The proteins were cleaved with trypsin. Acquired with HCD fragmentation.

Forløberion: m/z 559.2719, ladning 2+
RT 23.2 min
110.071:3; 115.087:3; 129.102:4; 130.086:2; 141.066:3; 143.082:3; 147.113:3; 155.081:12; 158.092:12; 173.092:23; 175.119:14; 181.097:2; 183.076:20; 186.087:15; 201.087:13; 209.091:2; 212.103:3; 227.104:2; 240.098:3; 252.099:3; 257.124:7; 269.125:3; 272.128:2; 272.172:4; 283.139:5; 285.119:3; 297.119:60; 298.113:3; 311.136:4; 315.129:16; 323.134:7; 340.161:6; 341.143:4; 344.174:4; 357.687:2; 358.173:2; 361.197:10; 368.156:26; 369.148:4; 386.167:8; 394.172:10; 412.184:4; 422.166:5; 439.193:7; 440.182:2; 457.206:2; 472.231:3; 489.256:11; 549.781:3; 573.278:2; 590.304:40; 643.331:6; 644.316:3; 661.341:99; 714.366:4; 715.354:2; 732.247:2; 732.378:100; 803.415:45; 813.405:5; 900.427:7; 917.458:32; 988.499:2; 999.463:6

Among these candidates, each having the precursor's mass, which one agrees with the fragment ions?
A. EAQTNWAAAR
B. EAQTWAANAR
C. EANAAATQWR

Select C (EANAAATQWR). How many b and y ions does each candidate match? 4 for A, 4 for B and 13 for C.

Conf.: near certain, 99%
Peak annotations:
- 175.119: y1
- 361.197: y2
- 489.256: y3
- 590.304: y4
- 661.341: y5
- 732.378: y6
- 803.415: y7
- 917.458: y8
- 988.499: y9
- 201.087: b2
- 315.129: b3
- 386.167: b4
- 457.206: b5
- 158.092: y1-NH3
- 344.174: y2-NH3
- 472.231: y3-NH3
- 573.278: y4-NH3
- 643.331: y5-H2O
- 644.316: y5-NH3
- 714.366: y6-H2O
- 715.354: y6-NH3
- 357.687: y6-H2O++
- 900.427: y8-NH3
- 183.076: b2-H2O
- 297.119: b3-H2O
- 368.156: b4-H2O
- 439.193: b5-H2O
- 173.092: a2
- 358.173: a4
- 115.087: AA-CO internal
- 143.082: AA internal
- 186.087: AN internal
- 257.124: ANA internal